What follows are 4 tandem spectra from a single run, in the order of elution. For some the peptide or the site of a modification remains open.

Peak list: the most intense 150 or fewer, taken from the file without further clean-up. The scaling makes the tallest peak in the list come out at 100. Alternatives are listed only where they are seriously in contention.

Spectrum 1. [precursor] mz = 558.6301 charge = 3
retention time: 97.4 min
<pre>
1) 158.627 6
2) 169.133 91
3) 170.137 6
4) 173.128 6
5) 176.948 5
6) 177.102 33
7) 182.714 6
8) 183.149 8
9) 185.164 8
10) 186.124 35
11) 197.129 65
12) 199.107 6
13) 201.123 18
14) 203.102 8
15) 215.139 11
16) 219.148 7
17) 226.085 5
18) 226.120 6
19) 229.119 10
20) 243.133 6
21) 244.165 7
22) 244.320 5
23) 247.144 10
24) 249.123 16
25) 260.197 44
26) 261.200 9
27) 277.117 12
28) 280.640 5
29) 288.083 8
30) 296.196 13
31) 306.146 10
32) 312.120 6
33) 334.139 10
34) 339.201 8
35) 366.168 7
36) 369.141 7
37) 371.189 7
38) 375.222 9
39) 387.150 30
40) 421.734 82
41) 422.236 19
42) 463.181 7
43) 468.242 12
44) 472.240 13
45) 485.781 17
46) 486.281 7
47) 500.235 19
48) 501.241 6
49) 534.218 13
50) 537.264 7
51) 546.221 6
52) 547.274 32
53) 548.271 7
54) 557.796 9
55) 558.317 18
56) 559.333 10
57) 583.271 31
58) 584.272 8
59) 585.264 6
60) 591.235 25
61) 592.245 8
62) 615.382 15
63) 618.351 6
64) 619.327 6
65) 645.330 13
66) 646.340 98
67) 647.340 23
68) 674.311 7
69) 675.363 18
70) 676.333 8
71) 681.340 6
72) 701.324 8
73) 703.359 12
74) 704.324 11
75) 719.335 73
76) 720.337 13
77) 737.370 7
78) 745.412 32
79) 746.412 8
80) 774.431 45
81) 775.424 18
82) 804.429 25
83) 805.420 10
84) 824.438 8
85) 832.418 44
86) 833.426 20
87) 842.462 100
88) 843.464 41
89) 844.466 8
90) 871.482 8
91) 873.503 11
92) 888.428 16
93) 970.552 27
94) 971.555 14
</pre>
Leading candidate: [+57.0215]-KFEEAGIPVVGDDIK, toss-up / K[+57.0215]FEEAGIPVVGDDIK, long shot
Annotated peaks for the first candidate:
186.12	b1
260.20	y2
261.20	y2 M+1
288.08	internal-GDD
296.20	internal-PVV
339.20	internal-AGIP
375.22	y3
387.15	internal-EEAG
421.73	y8²⁺
422.24	y8²⁺ M+1
468.24	internal-PVVGD
472.24	y4-H2O
547.27	y5
583.27	internal-PVVGDD
584.27	internal-PVVGDD M+1
646.34	y6
647.34	y6 M+1
701.32	b6-H2O
719.34	b6
720.34	b6 M+1
745.41	y7
746.41	y7 M+1
804.43	a7
832.42	b7
833.43	b7 M+1
842.46	y8
843.46	y8 M+1
844.47	y8 M+2

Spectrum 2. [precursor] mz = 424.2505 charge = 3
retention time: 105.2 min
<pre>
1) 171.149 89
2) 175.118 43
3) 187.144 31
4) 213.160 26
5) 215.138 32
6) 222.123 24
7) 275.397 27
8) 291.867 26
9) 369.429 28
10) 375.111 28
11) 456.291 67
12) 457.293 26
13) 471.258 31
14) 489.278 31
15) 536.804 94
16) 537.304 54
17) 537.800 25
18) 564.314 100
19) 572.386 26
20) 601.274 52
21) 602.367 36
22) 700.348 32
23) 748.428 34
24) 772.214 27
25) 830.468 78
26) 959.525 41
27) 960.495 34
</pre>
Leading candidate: VVLEDLLKE[+57.0215]R, toss-up / VVLEDLLK[+57.0215]ER, long shot
Annotated peaks for the first candidate:
171.15	a2
175.12	y1
213.16	internal-VL
471.26	y7-H2O²⁺
489.28	y3
536.80	y8²⁺
537.30	y8²⁺ M+1
537.80	y8²⁺ M+2
602.37	y4
830.47	y6
959.53	y7

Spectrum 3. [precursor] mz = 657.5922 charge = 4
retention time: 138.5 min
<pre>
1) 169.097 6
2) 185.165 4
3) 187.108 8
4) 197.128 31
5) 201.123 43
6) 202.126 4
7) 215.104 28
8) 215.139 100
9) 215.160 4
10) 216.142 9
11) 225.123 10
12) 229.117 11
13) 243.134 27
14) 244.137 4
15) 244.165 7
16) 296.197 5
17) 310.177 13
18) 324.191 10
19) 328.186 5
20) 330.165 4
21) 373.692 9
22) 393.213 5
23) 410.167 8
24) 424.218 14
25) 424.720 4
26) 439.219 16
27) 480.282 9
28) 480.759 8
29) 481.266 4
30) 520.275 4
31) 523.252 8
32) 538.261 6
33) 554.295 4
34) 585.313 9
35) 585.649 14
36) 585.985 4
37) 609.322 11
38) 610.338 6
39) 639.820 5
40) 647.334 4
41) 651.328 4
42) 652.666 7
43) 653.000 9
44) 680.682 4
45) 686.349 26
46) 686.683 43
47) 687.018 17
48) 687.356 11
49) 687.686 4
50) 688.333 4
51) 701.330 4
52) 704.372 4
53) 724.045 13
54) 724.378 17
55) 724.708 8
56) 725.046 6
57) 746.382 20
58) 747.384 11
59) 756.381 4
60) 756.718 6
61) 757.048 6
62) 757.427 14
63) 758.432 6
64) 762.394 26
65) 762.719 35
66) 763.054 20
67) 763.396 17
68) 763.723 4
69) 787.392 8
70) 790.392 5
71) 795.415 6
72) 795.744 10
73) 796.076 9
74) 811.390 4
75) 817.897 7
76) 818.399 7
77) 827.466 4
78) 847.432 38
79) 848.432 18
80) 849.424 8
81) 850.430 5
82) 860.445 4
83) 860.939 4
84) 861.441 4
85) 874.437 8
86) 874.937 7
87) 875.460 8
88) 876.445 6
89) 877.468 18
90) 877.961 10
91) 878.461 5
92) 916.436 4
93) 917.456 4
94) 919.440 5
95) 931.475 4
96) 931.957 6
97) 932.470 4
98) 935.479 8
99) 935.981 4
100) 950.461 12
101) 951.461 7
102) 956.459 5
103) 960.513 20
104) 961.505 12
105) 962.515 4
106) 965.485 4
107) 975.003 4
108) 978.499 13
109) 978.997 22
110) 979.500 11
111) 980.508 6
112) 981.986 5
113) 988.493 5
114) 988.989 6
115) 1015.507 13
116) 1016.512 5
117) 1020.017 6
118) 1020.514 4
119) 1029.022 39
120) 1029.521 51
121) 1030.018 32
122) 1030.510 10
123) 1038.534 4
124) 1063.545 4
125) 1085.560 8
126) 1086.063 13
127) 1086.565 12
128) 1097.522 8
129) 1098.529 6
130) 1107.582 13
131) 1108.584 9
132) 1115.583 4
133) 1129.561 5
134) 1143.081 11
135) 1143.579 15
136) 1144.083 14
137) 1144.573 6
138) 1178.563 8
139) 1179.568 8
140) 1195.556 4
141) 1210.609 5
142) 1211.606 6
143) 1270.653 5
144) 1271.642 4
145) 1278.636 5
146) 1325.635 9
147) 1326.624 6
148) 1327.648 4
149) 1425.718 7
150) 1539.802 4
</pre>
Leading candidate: EIVDITSDLRDVYFITHEGIYK as its M+1 isotope, near certain
Annotated peaks:
187.11	internal-VD-CO
201.12	internal-DI-CO
202.13	internal-DI-CO M+1
215.10	internal-VD
215.14	a2
216.14	a2 M+1
225.12	b2-H2O
229.12	internal-DI
243.13	b2
244.14	b2 M+1
310.18	y2
324.19	b3-H2O
328.19	internal-IVD
330.17	internal-DIT
373.69	y6²⁺
424.22	y7²⁺
424.72	y7²⁺ M+1
439.22	b4-H2O
480.28	y4
480.76	y8²⁺
481.27	y8²⁺ M+1
554.30	y9²⁺
585.31	y14³⁺
585.65	y14³⁺ M+1
585.99	y14³⁺ M+2
609.32	y5
652.67	y16³⁺
653.00	y16³⁺ M+1
686.35	y17³⁺
686.68	y17³⁺ M+1
687.02	y17³⁺ M+2
687.36	y17³⁺ M+3
724.05	y18³⁺
724.38	y18³⁺ M+1
724.71	y18³⁺ M+2
725.05	y18³⁺ M+3
746.38	y6
747.38	y6 M+1
762.39	y19³⁺
795.42	y20³⁺
795.74	y20³⁺ M+1
796.08	y20³⁺ M+2
847.43	y7
848.43	y7 M+1
877.47	y14²⁺
960.51	y8
978.50	y16²⁺
979.00	y16²⁺ M+1
979.50	y16²⁺ M+2
1020.02	y17-H2O²⁺
1020.51	y17-H2O²⁺ M+1
1029.02	y17²⁺
1029.52	y17²⁺ M+1
1030.02	y17²⁺ M+2
1085.56	y18²⁺
1086.06	y18²⁺ M+1
1086.57	y18²⁺ M+2
1107.58	y9
1108.58	y9 M+1
1143.08	y19²⁺
1143.58	y19²⁺ M+1
1144.08	y19²⁺ M+2
1270.65	y10

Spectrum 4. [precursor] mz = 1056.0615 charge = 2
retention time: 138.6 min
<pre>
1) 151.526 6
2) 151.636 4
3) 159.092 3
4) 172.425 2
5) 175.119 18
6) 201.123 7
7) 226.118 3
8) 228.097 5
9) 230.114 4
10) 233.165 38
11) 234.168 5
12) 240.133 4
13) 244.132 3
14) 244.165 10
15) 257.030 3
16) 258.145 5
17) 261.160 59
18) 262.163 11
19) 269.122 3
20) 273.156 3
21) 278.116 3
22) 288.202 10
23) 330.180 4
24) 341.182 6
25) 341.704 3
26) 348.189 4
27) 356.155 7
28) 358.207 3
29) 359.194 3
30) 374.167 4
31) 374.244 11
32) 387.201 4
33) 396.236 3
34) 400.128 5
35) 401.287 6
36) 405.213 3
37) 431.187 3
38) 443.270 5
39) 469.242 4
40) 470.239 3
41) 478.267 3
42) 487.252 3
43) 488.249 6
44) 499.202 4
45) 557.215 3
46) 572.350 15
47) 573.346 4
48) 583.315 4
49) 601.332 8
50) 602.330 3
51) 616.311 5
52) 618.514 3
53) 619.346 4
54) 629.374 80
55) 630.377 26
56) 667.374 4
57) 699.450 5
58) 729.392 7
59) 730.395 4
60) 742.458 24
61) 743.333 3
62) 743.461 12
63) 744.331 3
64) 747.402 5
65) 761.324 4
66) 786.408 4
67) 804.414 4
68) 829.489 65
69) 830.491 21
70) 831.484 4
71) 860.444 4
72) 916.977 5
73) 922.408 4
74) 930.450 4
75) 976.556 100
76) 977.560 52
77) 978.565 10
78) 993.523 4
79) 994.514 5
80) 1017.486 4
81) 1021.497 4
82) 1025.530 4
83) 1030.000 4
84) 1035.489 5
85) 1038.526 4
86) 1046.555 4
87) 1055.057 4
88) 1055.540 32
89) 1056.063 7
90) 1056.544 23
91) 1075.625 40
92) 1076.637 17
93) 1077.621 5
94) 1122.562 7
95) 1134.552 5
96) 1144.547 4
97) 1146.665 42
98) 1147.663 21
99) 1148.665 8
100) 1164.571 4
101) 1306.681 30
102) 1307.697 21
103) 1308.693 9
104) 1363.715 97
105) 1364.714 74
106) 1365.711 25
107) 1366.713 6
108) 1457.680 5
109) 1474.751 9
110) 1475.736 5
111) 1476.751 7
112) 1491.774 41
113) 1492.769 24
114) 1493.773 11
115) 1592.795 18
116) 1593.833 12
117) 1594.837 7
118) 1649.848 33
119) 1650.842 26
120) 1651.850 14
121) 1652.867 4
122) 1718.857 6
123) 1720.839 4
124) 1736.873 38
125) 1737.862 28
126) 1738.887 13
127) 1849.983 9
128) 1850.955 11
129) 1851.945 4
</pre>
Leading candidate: LFLSGTQGC[+57.0215]AVFSIGGNLLR as its M+1 isotope, near certain
Annotated peaks:
175.12	y1
201.12	internal-LS
230.11	internal-TQ
233.17	a2
234.17	a2 M+1
240.13	internal-LSG-H2O
258.15	internal-LSG
261.16	b2
262.16	b2 M+1
288.20	y2
330.18	internal-FLS-H2O
348.19	internal-FLS
359.19	internal-LSGT
374.17	internal-SGTQ
374.24	b3
401.29	y3
405.21	internal-FLSG
443.27	b4-H2O
572.35	y5
601.33	b6-H2O
619.35	b6
629.37	y6
630.38	y6 M+1
729.39	b7-H2O
730.40	b7-H2O M+1
742.46	y7
743.46	y7 M+1
747.40	b7
786.41	b8-H2O
804.41	b8
829.49	y8
830.49	y8 M+1
916.98	y18-NH3²⁺
976.56	y9
977.56	y9 M+1
978.57	y9 M+2
1017.49	b10-H2O
1035.49	b10
1046.56	precursor-H2O²⁺
1075.63	y10
1076.64	y10 M+1
1134.55	b11
1146.67	y11
1147.66	y11 M+1
1148.67	y11 M+2
1306.68	y12
1363.72	y13
1364.71	y13 M+1
1365.71	y13 M+2
1366.71	y13 M+3
1474.75	y14-NH3
1491.77	y14
1492.77	y14 M+1
1493.77	y14 M+2
1649.85	y16
1650.84	y16 M+1
1651.85	y16 M+2
1652.87	y16 M+3
1718.86	y17-H2O
1736.87	y17
1737.86	y17 M+1

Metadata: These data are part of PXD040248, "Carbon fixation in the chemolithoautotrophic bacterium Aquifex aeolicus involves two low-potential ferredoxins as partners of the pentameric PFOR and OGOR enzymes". Sample from Aquifex aeolicus. The digestion used trypsin. Instrument: Q Exactive; fragmentation: HCD.